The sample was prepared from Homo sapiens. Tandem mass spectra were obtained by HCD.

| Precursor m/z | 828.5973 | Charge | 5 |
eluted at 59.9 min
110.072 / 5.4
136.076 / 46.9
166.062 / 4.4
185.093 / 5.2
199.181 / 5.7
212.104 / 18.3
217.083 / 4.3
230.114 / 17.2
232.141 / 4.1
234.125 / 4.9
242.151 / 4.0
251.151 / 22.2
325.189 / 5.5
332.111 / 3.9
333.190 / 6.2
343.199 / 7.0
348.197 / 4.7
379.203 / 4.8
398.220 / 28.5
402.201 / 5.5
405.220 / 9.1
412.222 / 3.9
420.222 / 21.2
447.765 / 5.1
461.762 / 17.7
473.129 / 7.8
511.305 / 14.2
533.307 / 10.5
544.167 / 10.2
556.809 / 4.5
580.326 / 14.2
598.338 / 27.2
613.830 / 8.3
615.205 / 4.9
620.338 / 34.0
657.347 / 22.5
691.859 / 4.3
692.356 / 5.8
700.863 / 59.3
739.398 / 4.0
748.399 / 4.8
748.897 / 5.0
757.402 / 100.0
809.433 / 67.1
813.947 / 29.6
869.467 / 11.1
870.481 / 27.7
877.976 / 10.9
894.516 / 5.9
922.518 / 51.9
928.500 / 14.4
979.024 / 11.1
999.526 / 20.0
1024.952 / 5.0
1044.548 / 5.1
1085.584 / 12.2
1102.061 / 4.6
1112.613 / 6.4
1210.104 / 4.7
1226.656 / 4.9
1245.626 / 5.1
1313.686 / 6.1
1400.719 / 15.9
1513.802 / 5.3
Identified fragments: 232.141 (y2); 333.190 (y3); 420.222 (y4); 533.307 (y5); 620.338 (y6); 757.402 (y7); 379.203 (y7^2); 870.481 (y8); 999.526 (y9); 1112.613 (y10); 556.809 (y10^2); 1226.656 (y11); 613.830 (y11^2); 1313.686 (y12); 657.347 (y12^2); 1400.719 (y13); 700.863 (y13^2); 1513.802 (y14); 813.947 (y15^2); 877.976 (y16^2); 928.500 (y17^2); 979.024 (y18^2); 1044.548 (y19^2); 1102.061 (y20^2); 1210.104 (y22^2); 1245.626 (y23^2); 398.220 (b3); 809.433 (b7); 405.220 (b7^2); 691.859 (y13-H2O^2); 692.356 (y13-NH3^2); 748.399 (y14-H2O^2); 748.897 (y14-NH3^2); 869.467 (y16-NH3^2); 234.125 (b4-H2O^2); 185.093 (int(SP)); 212.104 (int(PN)); 217.083 (int(DT)); 230.114 (int(TQ)); 242.151 (int(QL)); 251.151 (int(LH)); 325.189 (int(PNI)); 332.111 (int(DTD)); 343.199 (int(TQL)); 402.201 (int(ISSN)); 412.222 (int(ISPN)); 110.072 (Imm-H); 136.076 (Imm-Y)
Possible peptides:
* HFISPNIYC[Carbamidomethyl]C[Carbamidomethyl]GAGTAADTDMTTQLISSNLELHSLSTGR (prob. 90%)
Modifications: carbamidomethylation on C9 and carbamidomethylation on C10
Precursor mass error: +7.4 ppm
Cleavages seen: 23 of 37
Source protein: Proteasome subunit beta type-7 (PSMB7, Q99436)
Location: 78-115
Taxon: Homo sapiens
Neutral mass: 4137.950 Da
Order taken from the database: H1-I3, S4-I7, Y8-A15, D17-T18, G37-R38